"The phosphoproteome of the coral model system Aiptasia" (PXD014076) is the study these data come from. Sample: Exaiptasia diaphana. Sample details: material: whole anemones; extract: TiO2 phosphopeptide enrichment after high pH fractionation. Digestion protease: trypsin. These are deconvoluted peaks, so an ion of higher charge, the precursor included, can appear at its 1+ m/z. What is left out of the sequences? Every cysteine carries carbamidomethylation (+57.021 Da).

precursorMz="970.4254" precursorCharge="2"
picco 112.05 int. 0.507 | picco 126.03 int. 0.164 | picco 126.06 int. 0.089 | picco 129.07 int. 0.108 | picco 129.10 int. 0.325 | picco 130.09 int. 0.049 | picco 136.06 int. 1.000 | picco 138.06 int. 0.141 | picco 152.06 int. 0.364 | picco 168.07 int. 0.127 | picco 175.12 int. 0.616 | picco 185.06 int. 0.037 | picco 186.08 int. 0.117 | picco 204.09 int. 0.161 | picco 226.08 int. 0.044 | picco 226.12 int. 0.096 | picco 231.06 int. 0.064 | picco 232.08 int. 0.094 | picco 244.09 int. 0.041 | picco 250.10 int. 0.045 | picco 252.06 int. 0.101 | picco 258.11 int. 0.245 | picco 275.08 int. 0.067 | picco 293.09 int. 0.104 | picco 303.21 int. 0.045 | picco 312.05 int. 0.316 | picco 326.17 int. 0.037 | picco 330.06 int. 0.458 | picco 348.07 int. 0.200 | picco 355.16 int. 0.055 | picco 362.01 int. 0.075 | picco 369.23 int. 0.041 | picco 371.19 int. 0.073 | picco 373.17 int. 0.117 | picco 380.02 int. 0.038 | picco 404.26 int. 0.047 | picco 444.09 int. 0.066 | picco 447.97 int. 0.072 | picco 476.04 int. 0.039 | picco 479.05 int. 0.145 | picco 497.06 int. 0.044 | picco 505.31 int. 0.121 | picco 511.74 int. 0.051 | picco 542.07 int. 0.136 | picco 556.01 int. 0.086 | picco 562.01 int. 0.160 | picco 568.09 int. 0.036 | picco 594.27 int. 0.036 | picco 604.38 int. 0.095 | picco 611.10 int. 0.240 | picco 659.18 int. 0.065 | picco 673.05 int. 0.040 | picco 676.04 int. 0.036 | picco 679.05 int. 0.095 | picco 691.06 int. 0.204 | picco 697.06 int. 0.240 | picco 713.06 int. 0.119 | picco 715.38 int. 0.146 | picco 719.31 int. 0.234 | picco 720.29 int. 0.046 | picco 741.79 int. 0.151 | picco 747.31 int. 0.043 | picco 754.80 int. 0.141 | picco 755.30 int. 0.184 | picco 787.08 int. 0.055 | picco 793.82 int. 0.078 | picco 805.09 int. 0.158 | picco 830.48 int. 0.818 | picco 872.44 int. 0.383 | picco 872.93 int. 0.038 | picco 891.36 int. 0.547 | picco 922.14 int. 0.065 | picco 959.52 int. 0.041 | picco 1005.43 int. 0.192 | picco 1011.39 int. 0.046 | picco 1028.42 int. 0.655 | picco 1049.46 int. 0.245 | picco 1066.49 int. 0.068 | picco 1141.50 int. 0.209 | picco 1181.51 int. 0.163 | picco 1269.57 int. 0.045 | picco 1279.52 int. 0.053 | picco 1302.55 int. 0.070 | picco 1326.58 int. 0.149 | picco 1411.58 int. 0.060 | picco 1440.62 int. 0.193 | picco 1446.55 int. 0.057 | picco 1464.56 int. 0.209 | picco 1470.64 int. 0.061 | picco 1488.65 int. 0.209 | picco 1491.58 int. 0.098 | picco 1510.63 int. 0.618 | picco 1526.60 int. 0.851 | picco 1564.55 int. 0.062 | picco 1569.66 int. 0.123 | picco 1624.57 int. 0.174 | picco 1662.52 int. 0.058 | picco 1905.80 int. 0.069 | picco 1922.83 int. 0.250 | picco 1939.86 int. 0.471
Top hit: GAEIENGQIHGDNNNSDR
ID confidence: 99%
Modified residues: none | Formula: C75H118N28O33 | Error: -2.8 ppm | Share of listed intensity explained: 22% | Backbone bonds with an ion: 11 of 17 | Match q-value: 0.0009 | Source protein: alpha-1,2-Mannosidase (A0A913X513) | Location: 154-171 | Protein's organism: Exaiptasia diaphana | Stretches of unproven order: G1-A2, G11-D12, N13-D17
Peak identities: 129.07 -> b2, 175.12 -> y1, 258.11 -> b3, 371.19 -> b4, 719.31 -> y6, 891.36 -> y8, 1011.39 -> y9-17, 1028.42 -> y9, 1141.50 -> y10, 1269.57 -> y11, 1326.58 -> y12, 1440.62 -> y13, 1569.66 -> y14, 1939.86 -> precursor